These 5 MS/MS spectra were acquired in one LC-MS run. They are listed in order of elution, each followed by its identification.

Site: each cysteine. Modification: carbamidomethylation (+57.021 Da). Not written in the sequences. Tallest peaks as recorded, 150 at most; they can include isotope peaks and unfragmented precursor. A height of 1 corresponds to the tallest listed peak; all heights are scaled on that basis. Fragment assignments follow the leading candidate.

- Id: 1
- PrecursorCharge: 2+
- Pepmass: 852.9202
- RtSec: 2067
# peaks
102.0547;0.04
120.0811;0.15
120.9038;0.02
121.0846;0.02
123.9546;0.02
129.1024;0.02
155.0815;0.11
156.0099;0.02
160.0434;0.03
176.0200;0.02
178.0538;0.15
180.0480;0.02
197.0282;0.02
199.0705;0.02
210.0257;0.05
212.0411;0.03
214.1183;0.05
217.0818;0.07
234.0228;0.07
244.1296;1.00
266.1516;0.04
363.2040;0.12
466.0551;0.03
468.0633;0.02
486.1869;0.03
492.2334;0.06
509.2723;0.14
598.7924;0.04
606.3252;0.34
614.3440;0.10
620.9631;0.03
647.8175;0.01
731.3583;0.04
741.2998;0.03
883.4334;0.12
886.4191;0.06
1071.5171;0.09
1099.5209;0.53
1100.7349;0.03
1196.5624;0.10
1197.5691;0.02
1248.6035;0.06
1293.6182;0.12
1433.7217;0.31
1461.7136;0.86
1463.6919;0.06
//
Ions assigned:
244.1296  y3
509.2723  y6
606.3252  y7
214.1183  b2
614.3440  b5
883.4334  b8
1099.5209  b10
1196.5624  b11
598.7924  b11++
1293.6182  b12
1461.7136  b14
731.3583  b14++
1071.5171  a10
1433.7217  a14
155.0815  internal PG
199.0705  internal SE-H2O
217.0818  internal SE
266.1516  internal PPA
363.2040  internal PPPA
486.1869  internal PGDSE
102.0547  immonium E
120.0811  immonium F
121.0846  immonium F isotope
1197.5691  b11 isotope
Interpretation: VNPFRPGDSEPPPAPGA
Posterior probability: 90%
Lower-ranked matches: none found
Mass error: -0.5 ppm

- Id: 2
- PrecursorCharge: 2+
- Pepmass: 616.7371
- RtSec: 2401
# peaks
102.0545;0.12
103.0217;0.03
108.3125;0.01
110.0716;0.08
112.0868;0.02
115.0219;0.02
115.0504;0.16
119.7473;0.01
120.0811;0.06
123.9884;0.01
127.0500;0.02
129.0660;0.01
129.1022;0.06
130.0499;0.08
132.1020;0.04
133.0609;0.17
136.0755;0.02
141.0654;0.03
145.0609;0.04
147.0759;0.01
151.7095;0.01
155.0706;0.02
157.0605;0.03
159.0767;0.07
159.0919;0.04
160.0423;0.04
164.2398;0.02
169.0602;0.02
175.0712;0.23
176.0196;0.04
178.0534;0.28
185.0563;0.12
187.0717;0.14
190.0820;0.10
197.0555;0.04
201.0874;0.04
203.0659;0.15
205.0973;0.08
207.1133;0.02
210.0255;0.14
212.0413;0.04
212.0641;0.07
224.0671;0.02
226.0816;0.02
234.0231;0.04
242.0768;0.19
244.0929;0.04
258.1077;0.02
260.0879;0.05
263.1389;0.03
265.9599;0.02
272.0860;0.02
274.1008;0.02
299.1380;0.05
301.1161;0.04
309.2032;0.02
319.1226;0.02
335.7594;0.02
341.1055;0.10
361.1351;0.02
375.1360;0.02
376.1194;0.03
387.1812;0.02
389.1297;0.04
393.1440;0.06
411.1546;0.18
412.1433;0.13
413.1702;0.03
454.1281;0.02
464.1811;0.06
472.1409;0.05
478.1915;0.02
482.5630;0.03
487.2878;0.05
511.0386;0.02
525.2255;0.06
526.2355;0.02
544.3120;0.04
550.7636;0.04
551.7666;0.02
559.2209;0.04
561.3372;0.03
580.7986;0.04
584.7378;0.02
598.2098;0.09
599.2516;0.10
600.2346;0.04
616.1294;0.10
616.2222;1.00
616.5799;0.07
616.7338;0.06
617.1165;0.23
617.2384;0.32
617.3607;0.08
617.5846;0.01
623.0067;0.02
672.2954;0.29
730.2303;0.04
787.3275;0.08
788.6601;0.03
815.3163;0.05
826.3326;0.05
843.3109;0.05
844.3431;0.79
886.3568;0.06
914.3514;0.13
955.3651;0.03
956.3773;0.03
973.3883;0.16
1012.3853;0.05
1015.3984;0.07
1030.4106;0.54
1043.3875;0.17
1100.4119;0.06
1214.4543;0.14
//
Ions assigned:
133.0609  y2
190.0820  y3
844.3431  y11
973.3883  y12
1030.4106  y13
203.0659  b2
260.0879  b3
389.1297  b4
1043.3875  b12
1100.4119  b13
115.0504  y2-H2O
826.3326  y11-H2O
185.0563  b2-H2O
242.0768  b3-H2O
175.0712  a2
361.1351  a4
1015.3984  a12
616.7338  precursor++
226.0816  internal EGG-H2O
244.0929  internal EGG
301.1161  internal EGGG
102.0545  immonium E
Interpretation: SDGEEGGGEPGAGGG
Posterior probability: 90%
Lower-ranked matches: none found
Mass error: +0.6 ppm

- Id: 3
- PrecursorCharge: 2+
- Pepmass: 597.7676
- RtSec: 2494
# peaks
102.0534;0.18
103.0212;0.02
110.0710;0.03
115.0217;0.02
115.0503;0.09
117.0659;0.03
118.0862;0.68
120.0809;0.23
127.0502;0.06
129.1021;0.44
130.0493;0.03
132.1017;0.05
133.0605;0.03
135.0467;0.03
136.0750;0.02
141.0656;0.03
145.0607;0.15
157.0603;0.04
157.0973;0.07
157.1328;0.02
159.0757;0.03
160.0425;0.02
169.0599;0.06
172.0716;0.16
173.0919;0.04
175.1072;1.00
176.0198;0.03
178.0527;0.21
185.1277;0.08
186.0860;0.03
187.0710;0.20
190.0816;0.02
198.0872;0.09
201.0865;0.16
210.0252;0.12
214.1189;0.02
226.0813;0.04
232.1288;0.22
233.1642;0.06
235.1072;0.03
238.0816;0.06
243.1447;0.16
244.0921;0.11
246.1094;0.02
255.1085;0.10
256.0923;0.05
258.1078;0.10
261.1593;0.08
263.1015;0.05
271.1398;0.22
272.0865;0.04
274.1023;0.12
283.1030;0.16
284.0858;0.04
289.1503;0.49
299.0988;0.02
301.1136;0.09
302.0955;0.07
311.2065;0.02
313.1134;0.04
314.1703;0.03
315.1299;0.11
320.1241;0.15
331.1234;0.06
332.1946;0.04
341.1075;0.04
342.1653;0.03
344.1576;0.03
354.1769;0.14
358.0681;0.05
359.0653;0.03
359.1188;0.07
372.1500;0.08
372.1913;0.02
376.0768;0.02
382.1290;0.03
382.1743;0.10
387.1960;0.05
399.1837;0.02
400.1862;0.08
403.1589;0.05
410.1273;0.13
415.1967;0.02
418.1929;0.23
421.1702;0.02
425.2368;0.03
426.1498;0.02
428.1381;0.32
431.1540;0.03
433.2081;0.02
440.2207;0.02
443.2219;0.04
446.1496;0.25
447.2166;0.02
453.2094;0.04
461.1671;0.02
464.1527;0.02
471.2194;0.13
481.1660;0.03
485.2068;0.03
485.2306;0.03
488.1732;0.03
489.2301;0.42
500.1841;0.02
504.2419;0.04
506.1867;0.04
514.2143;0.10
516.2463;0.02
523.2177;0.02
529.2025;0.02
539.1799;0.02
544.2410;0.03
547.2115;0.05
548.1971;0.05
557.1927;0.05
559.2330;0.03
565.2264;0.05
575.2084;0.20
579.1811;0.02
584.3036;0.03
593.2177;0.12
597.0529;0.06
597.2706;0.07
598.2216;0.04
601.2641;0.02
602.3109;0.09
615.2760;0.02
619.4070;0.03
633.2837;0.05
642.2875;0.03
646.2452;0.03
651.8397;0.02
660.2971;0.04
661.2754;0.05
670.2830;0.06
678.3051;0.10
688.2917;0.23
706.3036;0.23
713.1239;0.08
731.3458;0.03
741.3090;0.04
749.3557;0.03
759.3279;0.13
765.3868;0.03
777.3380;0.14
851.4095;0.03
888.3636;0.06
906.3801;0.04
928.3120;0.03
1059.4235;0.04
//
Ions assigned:
118.0862  y1
175.1072  y2
232.1288  y3
289.1503  y4
418.1929  y5
489.2301  y6
602.3109  y7
145.0607  b2
274.1023  b3
331.1234  b4
446.1496  b5
593.2177  b6
706.3036  b7
777.3380  b8
906.3801  b9
157.0973  y2-H2O
214.1189  y3-H2O
271.1398  y4-H2O
400.1862  y5-H2O
471.2194  y6-H2O
584.3036  y7-H2O
127.0502  b2-H2O
256.0923  b3-H2O
313.1134  b4-H2O
428.1381  b5-H2O
575.2084  b6-H2O
688.2917  b7-H2O
759.3279  b8-H2O
888.3636  b9-H2O
1059.4235  b12-H2O
117.0659  a2
246.1094  a3
565.2264  a6
678.3051  a7
115.0503  internal GG
157.1328  internal LA-CO
159.0757  internal GE-CO
169.0599  internal GE-H2O
172.0716  internal GGG
173.0919  internal AE-CO
185.1277  internal LA
187.0710  internal GE
201.0865  internal AE
226.0813  internal GEG-H2O
233.1642  internal FL-CO
235.1072  internal DF-CO
244.0921  internal GEG
258.1078  internal AEG
261.1593  internal FL
263.1015  internal DF
284.0858  internal EGD-H2O
301.1136  internal EGGG
302.0955  internal EGD
314.1703  internal LAE
315.1299  internal AEGG
320.1241  internal GDF
332.1946  internal FLA
359.1188  internal GEGD
433.2081  internal GDFL
102.0534  immonium E
120.0809  immonium F
Interpretation: SGEGDFLAEGGGV
Posterior probability: 99%
Lower-ranked matches: none found
Mass error: +0.5 ppm

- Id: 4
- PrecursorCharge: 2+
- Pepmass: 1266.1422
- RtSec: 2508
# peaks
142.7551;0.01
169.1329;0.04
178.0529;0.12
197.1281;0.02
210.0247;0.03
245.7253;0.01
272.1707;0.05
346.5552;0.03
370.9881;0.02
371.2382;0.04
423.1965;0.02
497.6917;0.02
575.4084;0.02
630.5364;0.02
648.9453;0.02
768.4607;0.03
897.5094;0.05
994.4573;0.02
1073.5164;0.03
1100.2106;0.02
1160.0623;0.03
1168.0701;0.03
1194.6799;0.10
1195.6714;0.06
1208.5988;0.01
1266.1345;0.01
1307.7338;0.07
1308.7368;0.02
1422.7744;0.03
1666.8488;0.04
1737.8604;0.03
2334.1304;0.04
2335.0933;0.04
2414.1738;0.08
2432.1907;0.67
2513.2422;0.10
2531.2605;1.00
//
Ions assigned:
272.1707  y2
371.2382  y3
768.4607  y7
897.5094  y8
1194.6799  y11
1422.7744  y13
1666.8488  y15
1168.0701  y22++
2432.1907  y23
197.1281  b2
994.4573  b10
2414.1738  y23-H2O
169.1329  a2
1266.1345  precursor++
2531.2605  precursor
423.1965  internal PPNN
Interpretation: VPPNNSNAAEDDLPTVELQGVVPR
Posterior probability: 90%
Lower-ranked matches: none found
Mass error: +1.4 ppm

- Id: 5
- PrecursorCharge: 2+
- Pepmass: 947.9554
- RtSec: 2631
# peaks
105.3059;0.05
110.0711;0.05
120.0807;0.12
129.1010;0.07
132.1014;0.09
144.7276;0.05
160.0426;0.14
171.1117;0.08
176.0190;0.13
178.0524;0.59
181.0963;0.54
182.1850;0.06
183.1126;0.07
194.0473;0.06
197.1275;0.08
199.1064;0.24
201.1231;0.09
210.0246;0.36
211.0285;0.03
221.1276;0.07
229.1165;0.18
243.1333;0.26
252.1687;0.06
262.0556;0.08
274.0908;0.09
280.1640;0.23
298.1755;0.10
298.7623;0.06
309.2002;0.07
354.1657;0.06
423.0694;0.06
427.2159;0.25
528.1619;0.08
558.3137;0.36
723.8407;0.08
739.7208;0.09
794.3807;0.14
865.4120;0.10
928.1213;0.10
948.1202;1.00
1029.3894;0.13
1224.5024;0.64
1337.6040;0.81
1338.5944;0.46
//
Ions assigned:
132.1014  y1
558.3137  y5
197.1275  b2
794.3807  b8
865.4120  b9
1224.5024  b12
1337.6040  b13
243.1333  y2-H2O
280.1640  internal PTV-H2O
298.1755  internal PTV
427.2159  internal DLPT
Interpretation: VPPNNSNAAEDDLPTVEL
Posterior probability: 90%
Lower-ranked matches: none found
Mass error: +0.3 ppm

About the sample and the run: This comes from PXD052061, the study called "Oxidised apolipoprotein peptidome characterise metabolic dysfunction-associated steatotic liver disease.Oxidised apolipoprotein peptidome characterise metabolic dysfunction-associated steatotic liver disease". The sample originates from Homo sapiens. Serum from patients with biopsy-confirmed metabolic dysfunction-associated steatotic liver disease (MASLD) and matched healthy controls was profiled by untargeted low molecular weight proteomics and peptidomics. The goal was to find circulating peptides, especially oxidised apolipoprotein fragments, that distinguish MASLD from controls and relate to disease stage and metabolic features. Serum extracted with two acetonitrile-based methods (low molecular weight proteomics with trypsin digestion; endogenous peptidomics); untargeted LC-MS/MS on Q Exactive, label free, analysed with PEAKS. Measurement was carried out with no protease digestion. The peptides were measured on Q Exactive.